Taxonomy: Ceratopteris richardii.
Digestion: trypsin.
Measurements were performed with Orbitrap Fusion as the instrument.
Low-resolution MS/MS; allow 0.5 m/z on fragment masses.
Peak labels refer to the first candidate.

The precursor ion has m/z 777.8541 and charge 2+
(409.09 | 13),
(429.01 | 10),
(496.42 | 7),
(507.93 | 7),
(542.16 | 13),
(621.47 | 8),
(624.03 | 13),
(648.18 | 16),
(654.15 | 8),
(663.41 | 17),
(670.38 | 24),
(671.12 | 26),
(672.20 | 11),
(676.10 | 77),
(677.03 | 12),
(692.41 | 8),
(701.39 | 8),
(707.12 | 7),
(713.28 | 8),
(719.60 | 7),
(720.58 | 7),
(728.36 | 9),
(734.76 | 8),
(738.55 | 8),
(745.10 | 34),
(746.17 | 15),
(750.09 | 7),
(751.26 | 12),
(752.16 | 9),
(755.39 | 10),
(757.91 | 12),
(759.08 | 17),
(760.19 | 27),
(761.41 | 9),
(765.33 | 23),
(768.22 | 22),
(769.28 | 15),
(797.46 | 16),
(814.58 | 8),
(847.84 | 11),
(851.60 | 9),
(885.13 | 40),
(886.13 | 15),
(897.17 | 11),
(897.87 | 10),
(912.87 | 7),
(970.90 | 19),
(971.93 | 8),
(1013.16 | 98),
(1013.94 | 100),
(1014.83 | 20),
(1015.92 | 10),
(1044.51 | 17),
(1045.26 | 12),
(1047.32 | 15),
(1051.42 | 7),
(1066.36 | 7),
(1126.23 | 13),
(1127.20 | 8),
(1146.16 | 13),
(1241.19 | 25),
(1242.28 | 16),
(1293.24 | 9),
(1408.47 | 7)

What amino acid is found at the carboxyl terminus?
K, lysine.

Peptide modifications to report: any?
Yes - oxidation on M11.

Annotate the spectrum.
- y3, 409.09
- b4, 429.01
- y4, 507.93
- b5, 542.16
- y7, 885.13
- y7 iso1, 886.13
- y8, 1013.16
- b9, 1047.32
- y9, 1126.23
- y9 iso1, 1127.20
- b10, 1146.16
- y10, 1241.19
- y10 iso1, 1242.28
- b11, 1293.24
- b12, 1408.47

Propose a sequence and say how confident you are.
DVVDLQDDFVM[Oxidation]DK (almost certain)

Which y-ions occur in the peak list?
y3, y4, y7, y8, y9 and y10.

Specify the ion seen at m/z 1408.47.
The peak at m/z 1408.47 belongs to b12, i.e. the first 12 residues (DVVDLQDDFVMD), charge 1+.

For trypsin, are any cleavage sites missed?
Zero missed sites.

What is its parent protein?
Fumarylacetoacetase-like C-terminal domain-containing protein (KP509_13G016700, A0A8T2TGX8), residues 122 to 134.